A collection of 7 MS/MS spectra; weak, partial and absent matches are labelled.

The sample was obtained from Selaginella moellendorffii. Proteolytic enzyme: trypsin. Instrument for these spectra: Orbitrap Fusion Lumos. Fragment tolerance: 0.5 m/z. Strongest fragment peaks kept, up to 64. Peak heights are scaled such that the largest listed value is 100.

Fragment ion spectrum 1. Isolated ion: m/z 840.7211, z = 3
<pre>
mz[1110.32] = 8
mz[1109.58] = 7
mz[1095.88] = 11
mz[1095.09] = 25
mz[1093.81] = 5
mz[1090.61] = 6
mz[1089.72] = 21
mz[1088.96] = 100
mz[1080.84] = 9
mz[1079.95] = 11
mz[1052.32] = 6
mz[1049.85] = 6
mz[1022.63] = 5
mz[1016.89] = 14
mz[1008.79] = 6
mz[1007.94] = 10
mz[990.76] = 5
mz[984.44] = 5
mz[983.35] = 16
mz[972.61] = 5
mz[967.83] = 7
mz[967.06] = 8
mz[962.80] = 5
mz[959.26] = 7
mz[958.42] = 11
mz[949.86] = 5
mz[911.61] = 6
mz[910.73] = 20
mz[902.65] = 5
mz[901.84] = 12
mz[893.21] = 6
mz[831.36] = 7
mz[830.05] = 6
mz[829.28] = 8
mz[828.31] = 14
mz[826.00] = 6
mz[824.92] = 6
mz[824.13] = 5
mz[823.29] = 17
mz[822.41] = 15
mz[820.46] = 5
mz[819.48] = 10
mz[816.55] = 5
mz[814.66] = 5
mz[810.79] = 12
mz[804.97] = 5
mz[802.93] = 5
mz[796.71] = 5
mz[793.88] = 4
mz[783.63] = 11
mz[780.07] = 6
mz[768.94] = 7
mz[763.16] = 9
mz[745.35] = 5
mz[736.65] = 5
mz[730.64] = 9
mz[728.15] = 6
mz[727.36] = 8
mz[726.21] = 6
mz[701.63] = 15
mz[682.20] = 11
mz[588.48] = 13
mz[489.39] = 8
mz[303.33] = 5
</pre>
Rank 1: NTQPNPTFHN[+0.9840]FGDSNFLVADQR, weak or NTQPN[+0.9840]PTFHNFGDSNFLVADQR, very weak or NTQPNPTFHNFGDSN[+0.9840]FLVADQR, very weak
Positional isomers that this scan does not fully resolve.
What each peak is, assuming the first: y2 303.33, y4 489.39, y5 588.48, y6 701.63, b13-18^2 727.36, b14^2 780.07, b16^2 910.73, y8 962.80, b17^2 967.06, b18^2 1016.89, y9 1049.85, b19^2 1052.32, y19^2 1088.96, b20^2 1109.58

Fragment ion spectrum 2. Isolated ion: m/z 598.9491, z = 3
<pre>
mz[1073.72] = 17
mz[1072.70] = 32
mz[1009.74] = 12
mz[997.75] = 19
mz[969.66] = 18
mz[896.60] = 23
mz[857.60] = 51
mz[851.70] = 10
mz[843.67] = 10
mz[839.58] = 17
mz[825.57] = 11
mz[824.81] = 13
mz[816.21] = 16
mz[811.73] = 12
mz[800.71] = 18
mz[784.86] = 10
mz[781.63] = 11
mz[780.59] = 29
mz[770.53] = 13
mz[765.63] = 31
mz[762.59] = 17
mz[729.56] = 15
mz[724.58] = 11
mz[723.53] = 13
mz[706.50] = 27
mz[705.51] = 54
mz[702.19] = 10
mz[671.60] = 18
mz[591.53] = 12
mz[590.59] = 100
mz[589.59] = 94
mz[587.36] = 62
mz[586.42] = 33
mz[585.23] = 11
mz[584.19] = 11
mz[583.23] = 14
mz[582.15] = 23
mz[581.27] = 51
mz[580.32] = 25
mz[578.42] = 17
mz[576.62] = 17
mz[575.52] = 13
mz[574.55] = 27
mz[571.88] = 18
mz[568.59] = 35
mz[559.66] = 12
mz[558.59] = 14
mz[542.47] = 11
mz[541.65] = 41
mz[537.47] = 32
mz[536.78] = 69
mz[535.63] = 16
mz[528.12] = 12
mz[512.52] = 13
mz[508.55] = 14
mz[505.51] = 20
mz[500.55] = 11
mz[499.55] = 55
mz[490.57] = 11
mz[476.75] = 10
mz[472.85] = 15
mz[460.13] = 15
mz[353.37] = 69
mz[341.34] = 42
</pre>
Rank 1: HNM[+15.9949]LSPFTAGW[+31.9898]QMVK, moderate or HNM[+15.9949]LSPFTAGWQM[+31.9898]VK, very weak
Positional isomers that this scan does not fully resolve.
What each peak is, assuming the first: b8^2 472.85, b9-18^2 499.55, y4 505.51, b9^2 508.55, b4 512.52, b10^2 536.78, y5-18 705.51, y5-18 M+1 706.50, y5 723.53, y6 780.59, y6 M+1 781.63, b7 843.67, y7 851.70, b10 1072.70, b10 M+1 1073.72

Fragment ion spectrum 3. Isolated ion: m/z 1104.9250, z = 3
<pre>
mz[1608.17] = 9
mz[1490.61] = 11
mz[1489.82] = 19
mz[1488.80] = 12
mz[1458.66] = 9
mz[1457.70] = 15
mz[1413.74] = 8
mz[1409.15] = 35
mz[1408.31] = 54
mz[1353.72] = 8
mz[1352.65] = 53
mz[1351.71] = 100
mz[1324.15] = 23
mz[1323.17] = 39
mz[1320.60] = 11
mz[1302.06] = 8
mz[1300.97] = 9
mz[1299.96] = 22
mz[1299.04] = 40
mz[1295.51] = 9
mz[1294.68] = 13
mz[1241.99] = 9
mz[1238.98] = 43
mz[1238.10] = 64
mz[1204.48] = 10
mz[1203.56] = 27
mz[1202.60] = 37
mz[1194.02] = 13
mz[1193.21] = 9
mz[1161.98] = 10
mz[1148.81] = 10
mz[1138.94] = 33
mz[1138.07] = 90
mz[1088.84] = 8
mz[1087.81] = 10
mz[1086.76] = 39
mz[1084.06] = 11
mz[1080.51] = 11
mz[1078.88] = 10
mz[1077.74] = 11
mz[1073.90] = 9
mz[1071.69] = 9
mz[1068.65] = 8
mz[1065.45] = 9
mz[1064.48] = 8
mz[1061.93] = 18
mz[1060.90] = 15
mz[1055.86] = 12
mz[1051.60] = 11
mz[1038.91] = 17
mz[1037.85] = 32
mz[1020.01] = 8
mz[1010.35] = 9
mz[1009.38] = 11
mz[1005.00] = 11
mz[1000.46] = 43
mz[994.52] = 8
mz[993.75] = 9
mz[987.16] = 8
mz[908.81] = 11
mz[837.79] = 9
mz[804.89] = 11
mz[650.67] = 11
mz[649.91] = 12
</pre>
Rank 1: GGGILVIGGIAEPGM[+15.9949]TYTPLVPDSVHYN[+0.9840]VVLR at M+1, strong
Bond coverage: 11 of 31
What each peak is: b10 837.79, b11 908.81, y8 1000.46, b12 1037.85, b12 M+1 1038.91, b22^2 1055.86, y20^2 1138.07, y10 or y21^2 1202.60, y22^2 1238.10, y23^2 1294.68, y24^2 1323.17, y25^2 1351.71, y26^2 1408.31, b28^2 1413.74, y27^2 1457.70

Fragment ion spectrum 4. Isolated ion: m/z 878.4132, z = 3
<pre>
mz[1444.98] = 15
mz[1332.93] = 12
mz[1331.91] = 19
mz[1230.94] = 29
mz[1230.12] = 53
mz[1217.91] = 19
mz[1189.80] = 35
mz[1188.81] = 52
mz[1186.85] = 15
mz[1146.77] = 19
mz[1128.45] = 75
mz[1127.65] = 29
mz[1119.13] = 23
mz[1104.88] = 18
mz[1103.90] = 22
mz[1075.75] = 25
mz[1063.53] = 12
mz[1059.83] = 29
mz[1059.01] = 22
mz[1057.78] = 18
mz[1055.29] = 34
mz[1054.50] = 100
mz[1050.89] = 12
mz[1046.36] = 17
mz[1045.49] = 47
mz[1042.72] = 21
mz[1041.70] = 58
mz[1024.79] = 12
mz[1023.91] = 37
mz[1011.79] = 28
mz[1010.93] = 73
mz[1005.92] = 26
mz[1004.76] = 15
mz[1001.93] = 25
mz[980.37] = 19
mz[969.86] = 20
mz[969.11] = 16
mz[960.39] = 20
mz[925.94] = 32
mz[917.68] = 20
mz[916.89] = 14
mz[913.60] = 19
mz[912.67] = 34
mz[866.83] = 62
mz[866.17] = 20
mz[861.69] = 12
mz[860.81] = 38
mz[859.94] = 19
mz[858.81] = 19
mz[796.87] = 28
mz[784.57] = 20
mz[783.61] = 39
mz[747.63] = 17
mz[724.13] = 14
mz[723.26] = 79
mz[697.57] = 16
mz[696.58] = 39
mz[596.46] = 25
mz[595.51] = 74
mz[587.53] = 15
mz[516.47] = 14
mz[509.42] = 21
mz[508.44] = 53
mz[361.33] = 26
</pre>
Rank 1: LDSSLASGDASAAAN[+0.9840]LFEESTSFWR, weak or LDSSLASGDASAAANLFEESTSFWR at M+1, very weak
The extra dalton could be deamidation or an isotope peak.
What each peak is, assuming the first: y2 361.33, y3 508.44, y3 M+1 509.42, b5 516.47, b6 587.53, y4 595.51, y4 M+1 596.46, y5 696.58, y5 M+1 697.57, y6 783.61, y6 M+1 784.57, y7 912.67, y7 M+1 913.60, b10 917.68, b19^2 925.94, b20^2 969.86, b11 1004.76, y19^2 1023.91, y8 1041.70, y8 M+1 1042.72, y20^2 1059.83, b12 1075.75, b23-18^2 1128.45, b13 1146.77, y9 1188.81, y9 M+1 1189.80, b14 1217.91, b24^2 1230.12

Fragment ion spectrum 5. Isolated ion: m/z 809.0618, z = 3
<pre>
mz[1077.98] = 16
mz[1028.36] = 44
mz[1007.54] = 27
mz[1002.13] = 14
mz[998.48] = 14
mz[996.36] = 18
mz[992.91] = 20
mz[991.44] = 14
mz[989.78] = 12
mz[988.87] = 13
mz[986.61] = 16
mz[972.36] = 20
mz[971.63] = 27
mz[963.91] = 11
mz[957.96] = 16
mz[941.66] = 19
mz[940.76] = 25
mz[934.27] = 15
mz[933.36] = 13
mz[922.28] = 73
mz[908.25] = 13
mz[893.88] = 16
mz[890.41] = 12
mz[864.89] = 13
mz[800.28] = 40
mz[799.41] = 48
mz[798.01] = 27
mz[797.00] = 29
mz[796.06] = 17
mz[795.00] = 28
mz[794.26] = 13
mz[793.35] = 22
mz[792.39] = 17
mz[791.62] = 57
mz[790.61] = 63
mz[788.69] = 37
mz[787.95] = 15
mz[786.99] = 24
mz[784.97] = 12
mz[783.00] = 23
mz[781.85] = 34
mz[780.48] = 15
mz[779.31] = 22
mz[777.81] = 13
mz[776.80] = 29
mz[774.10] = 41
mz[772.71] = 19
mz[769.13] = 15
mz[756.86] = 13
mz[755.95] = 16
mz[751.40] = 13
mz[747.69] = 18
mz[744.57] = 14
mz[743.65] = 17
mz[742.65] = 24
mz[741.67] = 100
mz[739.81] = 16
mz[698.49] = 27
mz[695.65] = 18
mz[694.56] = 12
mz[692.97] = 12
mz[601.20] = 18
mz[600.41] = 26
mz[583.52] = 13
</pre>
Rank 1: ISAVLVGM[+15.9949]DPTKQEELDAAMM[+31.9898]K, weak or ISAVLVGM[+15.9949]DPTKQEELDAAM[+31.9898]MK, very weak
Positional isomers that this scan does not fully resolve.
What each peak is, assuming the first: b6 or y5 583.52, y6 698.49, b16^2 864.89, y16^2 or b17^2 922.28, y8 940.76, y17^2 or a10 971.63, y18^2 1028.36

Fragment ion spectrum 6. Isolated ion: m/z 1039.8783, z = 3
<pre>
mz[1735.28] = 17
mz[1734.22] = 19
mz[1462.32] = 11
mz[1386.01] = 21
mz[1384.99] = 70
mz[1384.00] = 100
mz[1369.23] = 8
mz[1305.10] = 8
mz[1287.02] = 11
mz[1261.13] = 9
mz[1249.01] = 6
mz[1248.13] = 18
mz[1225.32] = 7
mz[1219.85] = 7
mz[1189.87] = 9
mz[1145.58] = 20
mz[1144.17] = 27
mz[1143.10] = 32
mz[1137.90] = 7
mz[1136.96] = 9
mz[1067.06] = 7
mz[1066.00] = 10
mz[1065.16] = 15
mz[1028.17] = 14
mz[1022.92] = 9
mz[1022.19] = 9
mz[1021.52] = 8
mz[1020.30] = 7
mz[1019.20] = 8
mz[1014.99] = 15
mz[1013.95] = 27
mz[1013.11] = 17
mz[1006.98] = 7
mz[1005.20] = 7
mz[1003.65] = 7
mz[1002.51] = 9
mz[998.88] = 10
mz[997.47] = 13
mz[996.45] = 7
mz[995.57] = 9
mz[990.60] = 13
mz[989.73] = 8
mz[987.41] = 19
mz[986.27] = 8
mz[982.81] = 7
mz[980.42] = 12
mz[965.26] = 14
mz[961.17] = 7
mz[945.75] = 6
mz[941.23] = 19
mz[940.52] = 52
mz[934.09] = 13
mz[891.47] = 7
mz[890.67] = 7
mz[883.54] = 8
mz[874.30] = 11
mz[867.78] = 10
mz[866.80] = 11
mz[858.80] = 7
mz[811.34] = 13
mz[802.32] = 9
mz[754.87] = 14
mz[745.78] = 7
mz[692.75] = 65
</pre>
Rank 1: GHSVEIGADTAVWIALLPPGTPEEPLPHGR at M+1, moderate
What each peak is: y13^2 692.75, b15^2 754.87, b16-18^2 802.32, b16^2 811.34, b17-18^2 858.80, b9 866.80, y18^2 990.60, y11 1189.87, y24^2 1248.13, b25-18^2 1261.13, y12 1287.02, y13 1384.00, y13 M+1 1384.99, b17 1734.22, b17 M+1 1735.28

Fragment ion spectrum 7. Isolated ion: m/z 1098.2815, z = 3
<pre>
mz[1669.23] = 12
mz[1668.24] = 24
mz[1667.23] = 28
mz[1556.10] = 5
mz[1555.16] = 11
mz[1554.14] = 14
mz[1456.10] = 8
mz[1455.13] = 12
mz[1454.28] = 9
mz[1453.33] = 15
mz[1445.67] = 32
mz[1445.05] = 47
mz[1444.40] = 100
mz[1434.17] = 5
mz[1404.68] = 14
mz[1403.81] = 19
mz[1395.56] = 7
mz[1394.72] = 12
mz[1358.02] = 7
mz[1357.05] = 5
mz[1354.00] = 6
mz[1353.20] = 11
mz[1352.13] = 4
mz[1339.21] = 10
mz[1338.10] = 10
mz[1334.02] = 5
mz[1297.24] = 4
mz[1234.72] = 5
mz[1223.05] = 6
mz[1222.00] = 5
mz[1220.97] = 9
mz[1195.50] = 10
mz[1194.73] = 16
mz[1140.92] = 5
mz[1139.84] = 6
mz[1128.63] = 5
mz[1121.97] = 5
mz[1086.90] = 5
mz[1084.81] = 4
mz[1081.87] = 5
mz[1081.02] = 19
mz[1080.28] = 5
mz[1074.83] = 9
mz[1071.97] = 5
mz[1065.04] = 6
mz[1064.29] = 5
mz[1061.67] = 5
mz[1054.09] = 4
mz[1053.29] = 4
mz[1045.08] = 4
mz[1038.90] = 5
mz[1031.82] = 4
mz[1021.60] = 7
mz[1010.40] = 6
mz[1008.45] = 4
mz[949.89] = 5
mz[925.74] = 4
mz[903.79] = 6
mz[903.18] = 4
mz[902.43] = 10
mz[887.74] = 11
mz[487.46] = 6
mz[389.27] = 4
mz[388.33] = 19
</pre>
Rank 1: IVPPLPQEYFGN[+0.9840]VVLPGLAVSTIGELTVPGSK, very weak or IVPPLPQ[+0.9840]EYFGNVVLPGLAVSTIGELTVPGSK, very weak or IVPPLPQEYFGNVVLPGLAVSTIGELTVPGSK at M+1, very weak
What each peak is, assuming the first: y4 388.33, y4 M+1 389.27, y5 487.46, y9 887.74, b20^2 1053.29, y11-17 1084.81, b12 1357.05, b27^2 1403.81, b28^2 1453.33, y15-17 1455.13